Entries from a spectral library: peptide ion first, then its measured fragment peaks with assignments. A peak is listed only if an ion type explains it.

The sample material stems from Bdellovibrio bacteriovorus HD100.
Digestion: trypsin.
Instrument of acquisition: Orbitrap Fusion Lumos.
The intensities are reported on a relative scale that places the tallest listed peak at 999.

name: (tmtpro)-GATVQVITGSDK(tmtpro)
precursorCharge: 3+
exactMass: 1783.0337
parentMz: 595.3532
mz: [228.134, 305.214, 397.223, 433.273, 451.320, 516.309, 534.320, 566.346, 633.389, 653.375, 710.398, 761.447, 811.448, 860.514, 924.532]
y: [123, 215, 104, 393, 786, 183, 633, 999, 607, 247, 408, 975, 434, 363, 89]
label: ["int. VQ", "intact tag", "y5-H2O^2", "b2", "y1", "b3-H2O", "b3", "y2", "b4", "y3", "y4", "b5", "y5", "b6", "y6"]
ID confidence: 99%

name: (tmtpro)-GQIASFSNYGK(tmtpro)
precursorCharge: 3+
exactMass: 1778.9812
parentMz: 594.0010
mz: [120.080, 202.082, 207.112, 235.107, 305.213, 362.235, 451.318, 462.297, 490.293, 508.340, 575.382, 603.377, 671.402, 674.414, 733.456, 743.435, 761.446, 768.418, 785.445, 855.449, 872.478, 880.519, 890.505, 908.514, 977.539, 1109.587]
y: [413, 49, 123, 71, 138, 69, 424, 60, 813, 999, 77, 593, 270, 475, 32, 440, 349, 79, 151, 98, 85, 44, 38, 52, 31, 72]
label: ["imm(F)", "int. SN", "int. SF-CO", "int. SF", "intact tag", "b1", "y1", "a2", "b2", "y2", "a3", "b3", "y3", "b4", "a5", "b5-H2O", "b5", "y4-NH3", "y4", "y5-NH3", "y5", "a6", "b6-H2O", "b6", "b7-H2O", "b8"]
ID confidence: 99%

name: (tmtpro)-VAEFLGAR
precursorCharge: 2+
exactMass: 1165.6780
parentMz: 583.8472
mz: [229.129, 246.156, 286.151, 303.177, 305.214, 348.155, 376.288, 399.234, 404.283, 416.260, 461.237, 475.321, 546.303, 563.329, 574.839, 576.368, 604.361, 692.373, 723.434, 733.419, 746.380, 751.429, 763.407, 864.513, 921.533]
y: [84, 64, 343, 158, 194, 171, 221, 191, 424, 215, 60, 204, 101, 999, 135, 312, 826, 90, 135, 65, 52, 898, 518, 247, 305]
label: ["y2-NH3", "y2", "y3-NH3", "y3", "intact tag", "int. AEF", "a1", "y4-NH3", "b1", "y4", "int. AEFL", "b2", "y5-NH3", "y5", "prec-H2O^2", "a3", "b3", "y6", "a4", "b4-H2O", "y7-NH3", "b4", "y7", "b5", "b6"]
ID confidence: 99%

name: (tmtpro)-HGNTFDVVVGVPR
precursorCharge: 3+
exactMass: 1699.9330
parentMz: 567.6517
mz: [175.119, 221.640, 250.151, 255.145, 272.171, 305.214, 307.172, 348.691, 357.696, 428.261, 442.273, 479.738, 480.232, 488.743, 499.294, 527.329, 613.336, 626.397, 696.371, 714.382, 725.466, 840.492, 976.478, 977.488, 987.558, 988.562]
y: [110, 119, 89, 258, 112, 48, 423, 563, 334, 380, 228, 145, 198, 999, 114, 537, 156, 491, 41, 138, 224, 340, 141, 149, 77, 89]
label: ["y1", "b1^2", "b2^2", "y2-NH3", "y2", "intact tag", "b3^2", "b4-H2O^2", "b4^2", "y4", "b1", "b6-H2O^2", "b6-NH3^2", "b6^2", "b2", "y5", "b3", "y6", "b4-H2O", "b4", "y7", "y8", "b6", "b6 13C", "y9", "y9 13C"]
ID confidence: 99%